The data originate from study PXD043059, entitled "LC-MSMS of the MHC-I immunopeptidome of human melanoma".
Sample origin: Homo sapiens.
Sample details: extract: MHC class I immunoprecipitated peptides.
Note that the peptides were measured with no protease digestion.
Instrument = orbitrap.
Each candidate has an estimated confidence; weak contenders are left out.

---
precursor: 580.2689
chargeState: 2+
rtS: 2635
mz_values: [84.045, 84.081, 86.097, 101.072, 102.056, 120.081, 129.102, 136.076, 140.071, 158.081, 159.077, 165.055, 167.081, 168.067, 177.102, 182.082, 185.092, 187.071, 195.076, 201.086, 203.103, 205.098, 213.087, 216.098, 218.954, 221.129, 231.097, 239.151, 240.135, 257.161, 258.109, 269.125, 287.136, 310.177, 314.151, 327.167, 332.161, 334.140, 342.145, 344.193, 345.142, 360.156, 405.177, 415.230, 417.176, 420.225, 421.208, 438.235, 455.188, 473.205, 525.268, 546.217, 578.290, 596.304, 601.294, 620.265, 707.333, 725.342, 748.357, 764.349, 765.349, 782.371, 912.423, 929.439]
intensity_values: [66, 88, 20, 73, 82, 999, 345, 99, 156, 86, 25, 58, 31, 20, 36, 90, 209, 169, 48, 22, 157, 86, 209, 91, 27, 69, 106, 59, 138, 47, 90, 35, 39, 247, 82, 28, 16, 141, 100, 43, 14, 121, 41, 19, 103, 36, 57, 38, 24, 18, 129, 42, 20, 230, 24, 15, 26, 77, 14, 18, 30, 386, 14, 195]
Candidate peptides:
1) ETFGEASQKY - 0.99
Molecular formula: C51H74N12O19 | Calculated mass: 1158.5193 Da | Error: +3.4 ppm | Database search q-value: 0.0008 | Protein's organism: Homo sapiens | Order taken from the database: E1-T2
Peaks accounted for:
* 120.081 = imm(F)
* 782.371 = y7
* 310.177 = y2
* 596.304 = y5
* 213.087 = b2-H2O
* 929.439 = y8
* 187.071 = GE internal
* 203.103 = a2
* 334.140 = FGE internal
* 525.268 = y4
* 360.156 = b3-H2O
* 231.097 = b2
* 417.176 = b4-H2O
* 136.076 = imm(Y)
* 216.098 = SQ internal
* 182.082 = y1
* 258.109 = GEA internal
* 84.081 = imm(K-NH3)
* 205.098 = FG internal
* 102.056 = a1
* 725.342 = y6
* 101.072 = imm(Q)
* 84.045 = imm(E-H2O)
* 421.208 = y3-NH3
* 257.161 = QK internal
* 344.193 = SQK internal
* 546.217 = b5-H2O
* 405.177 = FGEA internal
* 287.136 = ASQ internal
* 438.235 = y3
* 177.102 = FG-CO internal
* 420.225 = y3-H2O
* 269.125 = ASQ-H2O internal
* 765.349 = y7-NH3
* 707.333 = y6-H2O
* 159.077 = AS internal
* 201.086 = EA internal
* 578.290 = y5-H2O
* 415.230 = ASQK internal
* 345.142 = GEAS internal